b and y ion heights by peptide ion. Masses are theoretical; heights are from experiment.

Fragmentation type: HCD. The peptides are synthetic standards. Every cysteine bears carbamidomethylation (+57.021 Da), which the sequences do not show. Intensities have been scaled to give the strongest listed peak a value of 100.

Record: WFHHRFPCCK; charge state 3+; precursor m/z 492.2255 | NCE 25
147.113 14 = y1
307.143 2 = y2
334.155 7 = b2
382.691 3 = b5²⁺
434.202 9 = y6²⁺
456.225 6 = b6²⁺
467.174 1 = y3
471.214 9 = b3
502.731 44 = y7²⁺
564.227 7 = y4
571.261 100 = y8²⁺
584.767 2 = b8²⁺
644.795 44 = y9²⁺
664.782 5 = b9²⁺
711.295 4 = y5
867.396 1 = y6
1004.455 4 = y7

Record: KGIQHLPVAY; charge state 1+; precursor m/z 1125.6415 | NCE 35
299.208 5 = b3
427.266 7 = b4
449.239 10 = y4
562.324 3 = y5
564.325 32 = b5
677.409 100 = b6
699.382 4 = y6
774.462 3 = b7
873.531 6 = b8
944.568 6 = b9

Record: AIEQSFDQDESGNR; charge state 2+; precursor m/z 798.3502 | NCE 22
175.119 9 = y1
185.128 35 = b2
289.162 5 = y2
314.171 23 = b3
346.183 20 = y3
433.215 38 = y4
442.230 27 = b4
529.262 28 = b5
534.223 1 = y9²⁺
562.258 17 = y5
577.739 4 = y10²⁺
641.768 43 = y11²⁺
676.330 15 = b6
677.285 34 = y6
706.290 100 = y12²⁺
762.832 7 = y13²⁺
791.357 17 = b7
805.344 29 = y7
919.416 12 = b8
920.370 67 = y8
1034.443 6 = b9
1067.439 51 = y9
1154.471 77 = y10
1163.485 14 = b10
1250.517 7 = b11
1282.529 27 = y11
1411.572 18 = y12
1421.582 3 = b13

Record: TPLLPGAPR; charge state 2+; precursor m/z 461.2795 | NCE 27
199.108 7 = b2
249.145 8 = y5²⁺
305.687 2 = y6²⁺
312.192 31 = b3
400.230 3 = y4
410.756 13 = y8²⁺
425.276 17 = b4
497.283 100 = y5
610.367 13 = y6
723.451 10 = y7